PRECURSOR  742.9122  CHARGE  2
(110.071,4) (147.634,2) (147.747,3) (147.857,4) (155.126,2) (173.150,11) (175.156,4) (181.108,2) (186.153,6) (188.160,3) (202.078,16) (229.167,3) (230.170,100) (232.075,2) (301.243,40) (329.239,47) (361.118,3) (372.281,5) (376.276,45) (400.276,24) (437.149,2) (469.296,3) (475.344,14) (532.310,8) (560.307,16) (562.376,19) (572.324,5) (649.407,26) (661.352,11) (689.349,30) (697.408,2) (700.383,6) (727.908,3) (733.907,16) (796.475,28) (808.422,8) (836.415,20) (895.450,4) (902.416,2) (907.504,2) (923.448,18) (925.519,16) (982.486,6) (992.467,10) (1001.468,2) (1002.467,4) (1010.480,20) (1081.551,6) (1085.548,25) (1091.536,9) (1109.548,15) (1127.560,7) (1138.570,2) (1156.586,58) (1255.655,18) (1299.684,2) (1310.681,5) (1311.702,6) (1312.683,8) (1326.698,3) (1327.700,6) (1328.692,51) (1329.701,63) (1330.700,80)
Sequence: [TMT6plex]-VAC[Carbamidomethyl]EFSSVK[TMT6plex], probability 99%
Mods: a TMT 6/10/11-plex tag on the N-terminus, carbamidomethylation on C3 and a TMT 6/10/11-plex tag on K9; Chemical formula: C60[13C]8H111N13[15N]2O19S; Mass error: -0.8 ppm; Intensity explained: 66%; Residues the ladder does not order: none
Identified fragments:
tag ion: 230.170
internal-AC[Carbamidomethyl]: 232.075
a1: 301.243
b1: 329.239
internal-AC[Carbamidomethyl]E: 361.118
a2: 372.281
y1: 376.276
b2: 400.276
internal-C[Carbamidomethyl]EF: 437.149
y2: 475.344
a3: 532.310
b3: 560.307
y3: 562.376
y4: 649.407
a4: 661.352
b4: 689.349
precursor-H2O 2+: 733.907
y5: 796.475
a5: 808.422
b5: 836.415
a6: 895.450
y6-H2O: 907.504
b6: 923.448
y6: 925.519
a7: 982.486
b7-H2O: 992.467
b7: 1010.480
a8: 1081.551
y7: 1085.548
b8-H2O: 1091.536
b8: 1109.548
y8-H2O: 1138.570
y8: 1156.586

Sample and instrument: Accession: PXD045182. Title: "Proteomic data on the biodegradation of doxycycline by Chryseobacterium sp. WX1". The sample is from Chryseobacterium sp. P567. Conditions of this sample: strain: WX1; material: cells; time: 24 h; medium: doxycycline degradation medium. The sample was digested using trypsin. Tandem mass spectra were obtained on Orbitrap Exploris 480 by means of HCD fragmentation.